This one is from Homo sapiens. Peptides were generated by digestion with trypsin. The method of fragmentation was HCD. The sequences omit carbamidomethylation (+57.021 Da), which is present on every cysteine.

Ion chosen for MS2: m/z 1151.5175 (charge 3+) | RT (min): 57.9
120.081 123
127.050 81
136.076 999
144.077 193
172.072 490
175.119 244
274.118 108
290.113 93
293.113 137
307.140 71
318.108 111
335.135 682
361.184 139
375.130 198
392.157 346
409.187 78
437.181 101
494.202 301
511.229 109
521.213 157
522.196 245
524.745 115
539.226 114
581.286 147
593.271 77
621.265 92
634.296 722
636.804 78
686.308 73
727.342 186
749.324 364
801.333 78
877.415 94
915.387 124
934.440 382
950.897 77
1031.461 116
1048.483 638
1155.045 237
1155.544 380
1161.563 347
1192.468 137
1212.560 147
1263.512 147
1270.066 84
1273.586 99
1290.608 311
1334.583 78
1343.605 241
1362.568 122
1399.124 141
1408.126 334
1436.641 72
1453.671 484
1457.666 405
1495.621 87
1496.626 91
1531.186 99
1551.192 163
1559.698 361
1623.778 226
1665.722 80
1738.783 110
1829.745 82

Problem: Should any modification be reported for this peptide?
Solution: No modifications to list.

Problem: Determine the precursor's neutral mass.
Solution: (m/z − 1.00728) × 3 = 3451.531 Da.

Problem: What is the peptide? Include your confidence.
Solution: NGYGFVEFDDLRDADDAVYELNGKDLCGER
Conf.: very high

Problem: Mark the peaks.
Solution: [(175.119, "y1 +R"), (361.184, "y3 +GE"), (521.213, "y4 +C"), (634.296, "y5 +L"), (749.324, "y6 +D"), (877.415, "y7 +K"), (934.440, "y8 +G"), (1048.483, "y9 +N"), (524.745, "y9++"), (1161.563, "y10 +L"), (581.286, "y10++"), (1290.608, "y11 +E"), (1453.671, "y12 +Y"), (727.342, "y12++"), (1623.778, "y14 +AV"), (1155.045, "y20++"), (1212.560, "y21++ +D"), (1270.066, "y22++ +D"), (1343.605, "y23++ +F"), (1408.126, "y24++ +E"), (1457.666, "y25++ +V"), (1531.186, "y26++ +F"), (1559.698, "y27++ +G"), (172.072, "b2 +NG"), (335.135, "b3 +Y"), (392.157, "b4 +G"), (539.226, "b5 +F"), (1829.745, "b16"), (915.387, "b16++"), (950.897, "b17++ +A"), (1031.461, "y9-NH3"), (1273.586, "y11-NH3"), (636.804, "y11-H2O++"), (1436.641, "y12-NH3"), (1399.124, "y24-H2O++"), (1551.192, "y27-NH3++"), (318.108, "b3-NH3"), (375.130, "b4-NH3"), (522.196, "b5-NH3"), (621.265, "b6-NH3"), (144.077, "a2"), (307.140, "a3"), (511.229, "a5"), (293.113, "YE internal"), (120.081, "imm. F"), (136.076, "imm. Y"), (1155.544, "y20++ isotope")]

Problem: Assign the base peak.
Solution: The signal at m/z 136.076 corresponds to imm. Y, namely the immonium ion of tyrosine.